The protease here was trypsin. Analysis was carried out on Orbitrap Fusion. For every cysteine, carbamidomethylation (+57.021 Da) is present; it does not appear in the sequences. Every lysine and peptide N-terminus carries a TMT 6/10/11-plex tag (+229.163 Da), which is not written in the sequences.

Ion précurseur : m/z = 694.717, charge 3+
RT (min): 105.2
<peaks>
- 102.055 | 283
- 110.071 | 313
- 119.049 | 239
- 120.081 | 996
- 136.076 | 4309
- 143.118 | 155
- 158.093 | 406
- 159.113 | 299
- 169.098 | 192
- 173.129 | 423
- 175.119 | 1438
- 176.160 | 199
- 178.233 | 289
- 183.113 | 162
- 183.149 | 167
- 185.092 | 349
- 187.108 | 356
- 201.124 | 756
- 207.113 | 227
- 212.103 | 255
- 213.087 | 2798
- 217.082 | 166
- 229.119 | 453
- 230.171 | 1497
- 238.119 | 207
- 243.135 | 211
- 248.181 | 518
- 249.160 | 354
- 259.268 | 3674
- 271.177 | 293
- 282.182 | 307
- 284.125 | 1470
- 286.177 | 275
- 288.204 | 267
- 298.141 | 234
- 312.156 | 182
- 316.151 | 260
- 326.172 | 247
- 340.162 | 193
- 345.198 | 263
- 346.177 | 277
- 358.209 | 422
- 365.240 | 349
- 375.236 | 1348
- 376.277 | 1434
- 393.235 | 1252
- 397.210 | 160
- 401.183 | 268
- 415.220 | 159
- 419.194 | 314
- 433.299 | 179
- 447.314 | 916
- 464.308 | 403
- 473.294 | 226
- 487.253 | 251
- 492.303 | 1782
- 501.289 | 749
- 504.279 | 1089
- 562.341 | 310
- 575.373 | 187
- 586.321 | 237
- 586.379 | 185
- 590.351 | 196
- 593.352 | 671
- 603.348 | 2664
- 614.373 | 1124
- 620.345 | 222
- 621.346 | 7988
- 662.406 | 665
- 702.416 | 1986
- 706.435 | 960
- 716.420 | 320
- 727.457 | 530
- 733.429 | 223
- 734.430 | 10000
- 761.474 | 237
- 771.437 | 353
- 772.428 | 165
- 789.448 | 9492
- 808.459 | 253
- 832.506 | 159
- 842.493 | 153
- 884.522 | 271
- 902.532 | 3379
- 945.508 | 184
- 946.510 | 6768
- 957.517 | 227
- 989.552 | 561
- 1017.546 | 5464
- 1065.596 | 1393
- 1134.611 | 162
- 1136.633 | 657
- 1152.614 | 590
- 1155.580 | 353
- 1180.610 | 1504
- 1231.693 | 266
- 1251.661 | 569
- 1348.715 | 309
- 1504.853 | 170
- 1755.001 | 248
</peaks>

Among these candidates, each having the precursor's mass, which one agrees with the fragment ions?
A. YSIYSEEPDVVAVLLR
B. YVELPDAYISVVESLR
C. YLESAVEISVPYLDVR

Best fit: B

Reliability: confident, 99%
Peak assignments:
- imm E, 102.055
- imm Y, 136.076
- y1-NH3, 158.093
- internal SV-CO, 159.113
- internal SV-H2O, 169.098
- internal IS-CO, 173.129
- y1, 175.119
- internal IS-H2O, 183.113
- internal PD-CO, 185.092
- internal SV, 187.108
- internal IS, 201.124
- internal PD, 213.087
- internal ES, 217.082
- internal VE, 229.119
- tag ion, 230.171
- internal EL, 243.135
- y2-NH3, 271.177
- internal PDA, 284.125
- internal SVV, 286.177
- y2, 288.204
- internal VES-H2O, 298.141
- internal VES, 316.151
- internal LPD, 326.172
- y3-NH3, 358.209
- a1, 365.240
- y3, 375.236
- b1, 393.235
- internal LPDA, 397.210
- internal SVVE, 415.220
- a2, 464.308
- y4-NH3, 487.253
- b2, 492.303
- y4, 504.279
- y5-NH3, 586.321
- a3, 593.352
- y5, 603.348
- b3, 621.346
- y6, 702.416
- a4, 706.435
- b4-H2O, 716.420
- b4, 734.430
- y7-H2O, 771.437
- y7-NH3, 772.428
- y7, 789.448
- y8-H2O, 884.522
- y8, 902.532
- b6, 946.510
- a7, 989.552
- b7, 1017.546
- y9, 1065.596
- y10, 1136.633
- a8, 1152.614
- b8, 1180.610
- y11, 1251.661
- y12, 1348.715